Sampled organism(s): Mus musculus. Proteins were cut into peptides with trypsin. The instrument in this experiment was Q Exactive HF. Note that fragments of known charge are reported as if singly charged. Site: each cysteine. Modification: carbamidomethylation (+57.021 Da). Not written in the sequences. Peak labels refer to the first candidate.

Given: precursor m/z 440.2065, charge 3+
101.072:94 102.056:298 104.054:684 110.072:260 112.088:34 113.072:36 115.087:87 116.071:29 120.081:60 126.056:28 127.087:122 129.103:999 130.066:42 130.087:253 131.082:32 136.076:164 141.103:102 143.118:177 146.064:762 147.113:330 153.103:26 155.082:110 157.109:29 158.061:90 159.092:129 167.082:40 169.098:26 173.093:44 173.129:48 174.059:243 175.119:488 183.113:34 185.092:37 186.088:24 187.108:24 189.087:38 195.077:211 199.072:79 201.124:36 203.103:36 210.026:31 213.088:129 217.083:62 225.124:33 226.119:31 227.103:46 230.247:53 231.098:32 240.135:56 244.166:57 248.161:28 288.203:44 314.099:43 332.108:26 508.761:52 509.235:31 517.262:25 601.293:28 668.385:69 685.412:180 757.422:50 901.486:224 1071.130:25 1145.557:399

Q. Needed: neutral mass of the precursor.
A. Multiplying (m/z − 1.00728) by 3 gives a neutral mass of 1317.598 Da.

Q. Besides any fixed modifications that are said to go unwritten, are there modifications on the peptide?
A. Yes - acetylation on the N-terminus.

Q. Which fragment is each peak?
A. y1 +R at 175.119; y5 at 685.412; y7 +SE at 901.486; y8++ +D at 508.761; y9 +E at 1145.557; b1 +[Acetyl]-M at 174.059; y1-H2O at 157.109; y5-NH3 at 668.385; a1 at 146.064; internal EDS-H2O at 314.099; internal EDS at 332.108; imm. E at 102.056; imm. M at 104.054; imm. R-NH3 at 112.088

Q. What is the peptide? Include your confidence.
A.
1) [Acetyl]-MEDSEPERKR [probable]